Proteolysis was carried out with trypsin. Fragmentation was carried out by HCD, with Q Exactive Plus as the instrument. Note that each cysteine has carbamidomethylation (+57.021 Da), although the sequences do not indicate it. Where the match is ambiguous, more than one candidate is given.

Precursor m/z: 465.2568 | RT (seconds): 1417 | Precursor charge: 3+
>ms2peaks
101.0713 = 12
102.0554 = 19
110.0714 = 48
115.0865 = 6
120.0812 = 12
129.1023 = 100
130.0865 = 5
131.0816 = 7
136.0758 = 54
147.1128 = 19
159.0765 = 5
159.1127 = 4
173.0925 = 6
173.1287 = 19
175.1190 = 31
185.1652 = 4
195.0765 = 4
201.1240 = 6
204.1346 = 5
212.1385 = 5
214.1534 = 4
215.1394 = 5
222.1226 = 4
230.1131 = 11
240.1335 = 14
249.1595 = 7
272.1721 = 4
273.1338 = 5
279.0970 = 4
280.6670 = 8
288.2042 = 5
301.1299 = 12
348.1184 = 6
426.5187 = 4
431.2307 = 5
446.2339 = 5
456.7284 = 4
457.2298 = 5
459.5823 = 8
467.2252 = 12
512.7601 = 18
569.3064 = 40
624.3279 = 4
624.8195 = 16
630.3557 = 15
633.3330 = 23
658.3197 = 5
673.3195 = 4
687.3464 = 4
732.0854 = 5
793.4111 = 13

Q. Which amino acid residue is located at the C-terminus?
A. R (arginine).

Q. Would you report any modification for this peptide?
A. Modifications to report: none.

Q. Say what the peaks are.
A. 101.0713 = imm. Q; 120.0812 = b2-H2O²⁺; 136.0758 = imm. Y; 175.1190 = y1; 240.1335 = b2-NH3; 280.6670 = y4²⁺; 431.2307 = y7²⁺; 459.5823 = precursor-NH3³⁺; 512.7601 = y8²⁺; 569.3064 = y9²⁺; 624.3279 = y10-H2O²⁺; 624.8195 = y10-NH3²⁺; 633.3330 = y10²⁺

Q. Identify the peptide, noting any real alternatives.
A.
* KQIYSVDQTRR: 0.99